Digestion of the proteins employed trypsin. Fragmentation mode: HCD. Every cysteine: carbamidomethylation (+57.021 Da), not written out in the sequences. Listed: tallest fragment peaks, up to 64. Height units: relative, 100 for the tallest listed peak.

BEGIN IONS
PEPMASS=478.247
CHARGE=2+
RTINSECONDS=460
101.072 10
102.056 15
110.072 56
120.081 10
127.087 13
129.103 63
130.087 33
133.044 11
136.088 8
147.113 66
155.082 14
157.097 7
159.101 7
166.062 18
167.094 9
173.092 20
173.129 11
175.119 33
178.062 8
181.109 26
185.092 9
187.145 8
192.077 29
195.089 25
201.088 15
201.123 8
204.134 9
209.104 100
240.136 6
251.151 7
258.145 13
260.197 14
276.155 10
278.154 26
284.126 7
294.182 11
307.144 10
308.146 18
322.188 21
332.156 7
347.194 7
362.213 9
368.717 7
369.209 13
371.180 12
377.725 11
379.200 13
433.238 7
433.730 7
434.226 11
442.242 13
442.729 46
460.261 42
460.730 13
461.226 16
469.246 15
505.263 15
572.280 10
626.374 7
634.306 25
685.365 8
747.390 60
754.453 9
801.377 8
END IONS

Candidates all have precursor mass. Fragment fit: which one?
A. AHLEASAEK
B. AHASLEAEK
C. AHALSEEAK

A fits best. Series b and y, matched ions: 10 for A, 6 for B and 5 for C.

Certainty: high, 99%
Peak assignments: 102.056 -> imm E | 110.072 -> imm H | 129.103 -> y1-H2O | 130.087 -> y1-NH3 | 147.113 -> y1 | 173.092 -> EA-CO internal | 181.109 -> a2 | 201.088 -> EA internal | 209.104 -> b2 | 251.151 -> HL internal | 258.145 -> y2-H2O | 276.155 -> y2 | 322.188 -> b3 | 347.194 -> y3 | 434.226 -> y4 | 442.729 -> y8++ | 469.246 -> precursor-H2O++ | 505.263 -> y5 | 634.306 -> y6 | 747.390 -> y7